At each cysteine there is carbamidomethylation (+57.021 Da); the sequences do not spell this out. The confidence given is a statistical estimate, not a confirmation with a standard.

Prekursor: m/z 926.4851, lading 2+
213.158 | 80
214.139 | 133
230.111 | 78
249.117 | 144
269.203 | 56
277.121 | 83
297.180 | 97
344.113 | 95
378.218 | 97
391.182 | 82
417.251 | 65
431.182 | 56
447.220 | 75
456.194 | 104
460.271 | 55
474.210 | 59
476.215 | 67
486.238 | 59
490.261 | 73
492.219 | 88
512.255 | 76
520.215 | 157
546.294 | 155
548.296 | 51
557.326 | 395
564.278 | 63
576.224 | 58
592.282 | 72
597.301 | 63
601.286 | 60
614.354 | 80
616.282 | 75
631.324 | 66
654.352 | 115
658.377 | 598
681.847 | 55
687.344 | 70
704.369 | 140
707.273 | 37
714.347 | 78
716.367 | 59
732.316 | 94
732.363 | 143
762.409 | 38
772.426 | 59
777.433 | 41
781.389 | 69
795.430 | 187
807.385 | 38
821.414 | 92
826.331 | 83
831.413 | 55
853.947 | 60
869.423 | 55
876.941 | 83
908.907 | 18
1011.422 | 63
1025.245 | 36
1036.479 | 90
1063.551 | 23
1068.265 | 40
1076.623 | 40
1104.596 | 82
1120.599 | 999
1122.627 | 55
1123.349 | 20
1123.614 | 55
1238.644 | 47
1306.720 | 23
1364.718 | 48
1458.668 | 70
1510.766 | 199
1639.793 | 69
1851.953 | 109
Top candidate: VLEFGWPDLHTPALEK - high, 99%
Modified residues: none | Formula: C88H130N20O24 | Theoretical neutral mass: 1850.9567 Da | Precursor mass error: -0.6 ppm | Explained intensity: 48% | Cleavages seen: 9 of 15 | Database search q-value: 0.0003 | Organism: Mus musculus | Measured neutral mass: 1850.956 Da | Order not shown by the fragments: F4-G5, P7-L9, A13-K16
Ion assignments: 213.158: b2, 447.220: int. LEFG, 460.271: y4, 520.215: int. EFGW, 546.294: b5, 557.326: y5, 658.377: y6, 704.369: a6, 714.347: b6-H2O, 732.363: b6, 777.433: y7-H2O, 795.430: y7, 876.941: y15²⁺, 1120.599: y10, 1510.766: y13, 1639.793: y14, 1851.953: precursor

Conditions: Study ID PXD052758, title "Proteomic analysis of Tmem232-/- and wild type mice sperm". Organism of origin: Mus musculus. Proteolysis was carried out with trypsin. Mass spectrometer used: timsTOF Pro. Note that fragments of known charge are reported as if singly charged.